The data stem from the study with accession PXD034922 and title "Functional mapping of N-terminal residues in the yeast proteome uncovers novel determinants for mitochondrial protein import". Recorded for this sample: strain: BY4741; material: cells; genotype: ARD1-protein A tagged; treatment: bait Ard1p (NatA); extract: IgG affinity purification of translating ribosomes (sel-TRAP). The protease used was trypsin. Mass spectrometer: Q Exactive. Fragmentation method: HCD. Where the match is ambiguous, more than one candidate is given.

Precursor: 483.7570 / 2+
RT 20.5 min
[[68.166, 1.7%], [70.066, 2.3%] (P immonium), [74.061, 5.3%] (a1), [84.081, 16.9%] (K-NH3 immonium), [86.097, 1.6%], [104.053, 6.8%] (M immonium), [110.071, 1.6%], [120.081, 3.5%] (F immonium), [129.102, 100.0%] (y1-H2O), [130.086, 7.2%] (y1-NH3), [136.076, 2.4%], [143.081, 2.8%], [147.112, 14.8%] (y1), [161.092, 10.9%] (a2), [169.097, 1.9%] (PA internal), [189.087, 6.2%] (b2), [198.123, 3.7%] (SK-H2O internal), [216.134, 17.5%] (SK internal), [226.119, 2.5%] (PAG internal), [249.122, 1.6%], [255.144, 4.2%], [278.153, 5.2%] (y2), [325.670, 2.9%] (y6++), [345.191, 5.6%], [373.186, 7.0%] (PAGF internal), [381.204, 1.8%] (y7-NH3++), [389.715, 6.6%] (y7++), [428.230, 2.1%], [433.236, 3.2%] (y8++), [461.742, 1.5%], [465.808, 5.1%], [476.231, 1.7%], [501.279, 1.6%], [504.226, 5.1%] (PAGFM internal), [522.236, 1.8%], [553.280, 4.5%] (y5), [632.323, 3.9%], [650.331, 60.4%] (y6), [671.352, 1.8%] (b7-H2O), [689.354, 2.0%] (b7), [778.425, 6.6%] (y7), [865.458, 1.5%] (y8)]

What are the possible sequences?
TSKPAGFMK (0.99)

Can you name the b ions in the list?
b2 and b7.

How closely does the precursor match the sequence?
With a calculated m/z of 483.7575, the error comes to -1.0 ppm.

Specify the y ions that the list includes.
y1, y2, y5, y6, y7 and y8.